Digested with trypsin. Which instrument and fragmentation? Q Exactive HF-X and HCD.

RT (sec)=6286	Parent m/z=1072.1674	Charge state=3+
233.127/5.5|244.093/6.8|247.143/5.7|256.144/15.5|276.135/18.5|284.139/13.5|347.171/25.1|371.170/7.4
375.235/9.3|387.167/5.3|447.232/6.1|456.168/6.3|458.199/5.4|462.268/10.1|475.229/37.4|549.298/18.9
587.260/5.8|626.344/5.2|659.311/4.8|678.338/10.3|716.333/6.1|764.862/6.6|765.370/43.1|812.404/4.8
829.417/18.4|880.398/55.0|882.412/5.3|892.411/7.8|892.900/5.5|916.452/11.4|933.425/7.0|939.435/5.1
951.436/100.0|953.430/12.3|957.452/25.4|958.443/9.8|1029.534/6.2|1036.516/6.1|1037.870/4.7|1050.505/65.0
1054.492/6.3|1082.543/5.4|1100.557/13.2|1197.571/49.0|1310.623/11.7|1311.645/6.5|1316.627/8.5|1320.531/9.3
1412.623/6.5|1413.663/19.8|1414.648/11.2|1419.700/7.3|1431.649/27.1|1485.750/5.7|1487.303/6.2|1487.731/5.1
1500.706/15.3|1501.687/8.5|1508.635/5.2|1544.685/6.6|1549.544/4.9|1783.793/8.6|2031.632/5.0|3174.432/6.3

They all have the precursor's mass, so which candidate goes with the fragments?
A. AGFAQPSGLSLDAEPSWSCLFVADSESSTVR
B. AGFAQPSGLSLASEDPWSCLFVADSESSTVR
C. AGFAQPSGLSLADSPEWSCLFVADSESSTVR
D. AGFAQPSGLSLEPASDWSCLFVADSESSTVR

AGFAQPSGLSLASEDPWSCLFVADSESSTVR (B). Per candidate, the matched b and y ions number 19 for A, 22 for B, 20 for C and 19 for D.

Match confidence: near certain, 99%
Ions assigned: 247.143 int. FV, 256.144 int. PW-CO, 276.135 b3, 284.139 int. PW, 347.171 b4, 371.170 int. PWS, 375.235 y3, 447.232 a5, 458.199 b5-NH3, 462.268 y4, 475.229 b5, 549.298 y5, 587.260 int. PWSCL, 659.311 b7, 678.338 y6, 716.333 b8, 765.370 y7, 829.417 b9, 880.398 y8, 892.411 y16++, 916.452 b10, 933.425 y9-H2O, 951.436 y9, 1029.534 b11, 1050.505 y10, 1100.557 b12, 1197.571 y11, 1316.627 b14, 1413.663 y13, 1414.648 b15-NH3, 1500.706 y14